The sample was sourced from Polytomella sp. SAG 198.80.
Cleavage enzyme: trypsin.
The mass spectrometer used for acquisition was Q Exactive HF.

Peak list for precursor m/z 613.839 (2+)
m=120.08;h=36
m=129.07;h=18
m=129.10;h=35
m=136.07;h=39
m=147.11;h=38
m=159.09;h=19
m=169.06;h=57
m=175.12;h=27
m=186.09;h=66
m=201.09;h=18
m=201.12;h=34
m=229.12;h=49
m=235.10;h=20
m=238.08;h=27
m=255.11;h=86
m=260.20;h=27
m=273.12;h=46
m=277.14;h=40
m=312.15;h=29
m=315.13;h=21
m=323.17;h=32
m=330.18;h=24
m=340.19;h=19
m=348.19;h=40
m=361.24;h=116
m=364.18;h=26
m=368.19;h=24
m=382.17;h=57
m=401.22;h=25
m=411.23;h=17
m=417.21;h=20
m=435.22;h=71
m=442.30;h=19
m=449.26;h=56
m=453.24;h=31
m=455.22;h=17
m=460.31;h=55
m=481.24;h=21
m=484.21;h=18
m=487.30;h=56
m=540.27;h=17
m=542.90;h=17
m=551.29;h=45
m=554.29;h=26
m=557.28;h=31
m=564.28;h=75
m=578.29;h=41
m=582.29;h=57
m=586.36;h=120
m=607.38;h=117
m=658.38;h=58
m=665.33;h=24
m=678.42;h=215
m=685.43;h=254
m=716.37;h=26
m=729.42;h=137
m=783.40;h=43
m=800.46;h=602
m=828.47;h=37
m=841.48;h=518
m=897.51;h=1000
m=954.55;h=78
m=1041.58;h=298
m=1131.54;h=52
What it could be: {"GQSIYAFVTLK": "99%"}
Molecular formula: C58H91N13O16 | Calculated mass: 1225.6707 Da | Bond coverage: 9 of 10 | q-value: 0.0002 | Neutral mass: 1225.663 Da
Ions assigned: 147.11 [y1], 260.20 [y2], 361.24 [y3], 460.31 [y4], 607.38 [y5], 678.42 [y6], 841.48 [y7], 954.55 [y8], 1041.58 [y9], 186.09 [b2], 273.12 [b3], 129.10 [y1-H2O], 442.30 [y4-H2O], 169.06 [b2-NH3], 255.11 [b3-H2O], 368.19 [b4-H2O], 348.19 [internal IYA], 364.18 [internal SIY], 382.17 [internal YAF], 435.22 [internal SIYA], 481.24 [internal YAFV], 120.08 [imm(F)], 136.07 [imm(Y)]